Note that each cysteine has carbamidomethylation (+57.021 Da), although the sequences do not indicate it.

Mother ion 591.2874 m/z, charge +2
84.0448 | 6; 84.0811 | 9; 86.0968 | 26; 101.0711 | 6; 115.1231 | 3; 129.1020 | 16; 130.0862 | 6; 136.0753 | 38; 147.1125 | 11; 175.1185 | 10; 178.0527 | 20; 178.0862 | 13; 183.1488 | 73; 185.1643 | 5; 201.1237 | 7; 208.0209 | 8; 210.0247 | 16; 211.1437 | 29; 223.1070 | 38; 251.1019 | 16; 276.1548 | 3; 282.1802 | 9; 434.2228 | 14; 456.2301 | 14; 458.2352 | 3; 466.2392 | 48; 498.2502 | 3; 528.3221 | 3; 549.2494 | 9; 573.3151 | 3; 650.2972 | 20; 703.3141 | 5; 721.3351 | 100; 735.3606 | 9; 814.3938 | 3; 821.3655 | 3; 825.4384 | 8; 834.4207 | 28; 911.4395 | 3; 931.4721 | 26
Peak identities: immonium E-H2O (84.0448), immonium K-NH3 (84.0811), immonium L/I (86.0968), y1-H2O (129.1020), y1-NH3 (130.0862), immonium Y (136.0753), y1 (147.1125), internal PI-CO (183.1488), internal PI (211.1437), a2 (223.1070), b2 (251.1019), y2 (276.1548), internal PIA (282.1802), y4 (434.2228), y9^2 (466.2392), y5 (549.2494), y6 (650.2972), y7 (721.3351), y8 (834.4207), y9 (931.4721)
Best hit: YSPIATDSAEK [0.99]
PTMs: none
Formula: C51H80N12O20
Monoisotopic mass: 1180.5612 Da
Error: -0.8 ppm
Intensity explained: 78%
Cleavages seen: 8 of 10
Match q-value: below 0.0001
Protein: Uncharacterized protein (RAM_35175, A0A9R0UC79)
Position in protein: 127-137
Order not fixed by the main ion series: Y1-S2, S8-A9

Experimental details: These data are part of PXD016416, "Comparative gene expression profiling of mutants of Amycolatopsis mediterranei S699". Species: Amycolatopsis mediterranei S699. Recorded for this sample: material: cells. Digestion enzyme: trypsin. Run on Q Exactive.